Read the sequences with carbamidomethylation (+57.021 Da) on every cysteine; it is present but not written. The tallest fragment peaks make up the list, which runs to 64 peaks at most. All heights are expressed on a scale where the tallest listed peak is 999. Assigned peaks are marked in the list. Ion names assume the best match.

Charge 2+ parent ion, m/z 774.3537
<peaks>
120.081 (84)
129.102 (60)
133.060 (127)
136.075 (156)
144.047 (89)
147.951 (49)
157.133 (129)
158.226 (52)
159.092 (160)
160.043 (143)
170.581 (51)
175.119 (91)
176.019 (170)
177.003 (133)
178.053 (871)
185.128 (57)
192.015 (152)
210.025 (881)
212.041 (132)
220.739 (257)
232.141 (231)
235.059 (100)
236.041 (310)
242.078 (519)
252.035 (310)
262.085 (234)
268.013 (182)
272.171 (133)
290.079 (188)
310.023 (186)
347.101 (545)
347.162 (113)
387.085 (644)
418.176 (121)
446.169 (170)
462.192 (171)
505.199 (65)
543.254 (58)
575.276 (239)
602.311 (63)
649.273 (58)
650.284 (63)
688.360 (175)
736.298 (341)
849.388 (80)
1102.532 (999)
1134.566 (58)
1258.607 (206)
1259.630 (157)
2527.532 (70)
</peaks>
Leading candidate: not identified
Precursor neutral mass: 1546.693 Da

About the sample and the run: The digest was prepared with trypsin. The mass spectrometer used for acquisition was Orbitrap Fusion. Fragments with a clear isotope pattern were recalculated as singly charged ions.